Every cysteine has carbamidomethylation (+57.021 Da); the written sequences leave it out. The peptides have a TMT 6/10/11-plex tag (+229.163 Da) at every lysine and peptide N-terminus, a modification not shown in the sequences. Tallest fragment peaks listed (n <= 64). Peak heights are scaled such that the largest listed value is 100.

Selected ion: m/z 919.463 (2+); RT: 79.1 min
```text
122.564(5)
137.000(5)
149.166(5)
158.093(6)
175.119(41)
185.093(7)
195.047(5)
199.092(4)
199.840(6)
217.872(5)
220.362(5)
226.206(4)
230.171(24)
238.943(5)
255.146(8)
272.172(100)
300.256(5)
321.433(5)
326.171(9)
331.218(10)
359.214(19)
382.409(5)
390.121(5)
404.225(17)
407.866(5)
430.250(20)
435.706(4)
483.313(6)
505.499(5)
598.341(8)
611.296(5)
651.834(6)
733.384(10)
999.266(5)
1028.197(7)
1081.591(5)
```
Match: EAPAPLDVAGGEDDPR (90%)
PTMs: only the fixed ones; Formula: C75[13C]4H125N20[15N]O29; Backbone bonds with an ion: 5 of 15; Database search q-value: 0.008; Species: Mus musculus; Neutral mass: 1836.911 Da; Stretches of unproven order: P3-A4, P5-D14
Ions assigned: y1-17 (158.093); y1 (175.119); whole tag (230.171); y2-17 (255.146); y2 (272.172); int PLD (326.171); a1 (331.218); b1 (359.214); b2 (430.250); b4 (598.341)

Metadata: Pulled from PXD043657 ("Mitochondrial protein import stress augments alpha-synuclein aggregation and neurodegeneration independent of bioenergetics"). Sample: Mus musculus. Recorded for this sample: material: spinal cord, Triton X-100 insoluble fraction; extract: 0.5% Triton X-100 insoluble fraction. The proteins were cleaved with trypsin. Recorded on Orbitrap Fusion Lumos.